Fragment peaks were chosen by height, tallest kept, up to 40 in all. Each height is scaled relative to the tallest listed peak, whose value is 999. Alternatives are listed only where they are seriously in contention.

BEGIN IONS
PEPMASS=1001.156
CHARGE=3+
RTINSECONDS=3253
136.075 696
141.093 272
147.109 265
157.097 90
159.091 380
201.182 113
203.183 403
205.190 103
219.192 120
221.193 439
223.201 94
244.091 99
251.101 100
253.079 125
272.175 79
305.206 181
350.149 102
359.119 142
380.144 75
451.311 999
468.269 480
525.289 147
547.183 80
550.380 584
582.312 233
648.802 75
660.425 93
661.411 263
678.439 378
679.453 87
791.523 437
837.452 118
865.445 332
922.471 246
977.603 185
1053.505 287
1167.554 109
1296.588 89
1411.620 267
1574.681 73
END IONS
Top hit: [iTRAQ8plex]-YGGPWGMNEDYATDYWLQVK[iTRAQ8plex] - confident, 99%
Mods: an iTRAQ 8-plex tag on the N-terminus and an iTRAQ 8-plex tag on K20; Elemental formula: C125[13C]14H197N31[15N]2O39S; Intensity explained: 72%; Bond coverage: 15 of 19; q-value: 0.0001; Species: Penaeus vannamei; Measured neutral mass: 3000.446 Da; Order taken from the database: P4-W5, A12-Y15
Ions assigned: y1 (451.311), y2 (550.380), y3 (678.439), y4 (791.523), y5 (977.603), b1 (468.269), b2 (525.289), b3 (582.312), b5 (865.445), b6 (922.471), b7 (1053.505), b8 (1167.554), b9 (1296.588), b10 (1411.620), b11 (1574.681), y3-H2O (660.425), y3-NH3 (661.411), a5 (837.452), int. NE (244.091), int. YW (350.149), int. NED (359.119), int. TDY (380.144), imm(Y) (136.075), imm(W) (159.091)

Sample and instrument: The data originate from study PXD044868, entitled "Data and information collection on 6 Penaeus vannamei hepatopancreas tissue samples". Taxonomy: Penaeus vannamei. Recorded for this sample: material: hepatopancreas; treatment: white spot syndrome virus infection; time: 12 h post infection. Enzyme: trypsin. The instrument used was Q Exactive HF.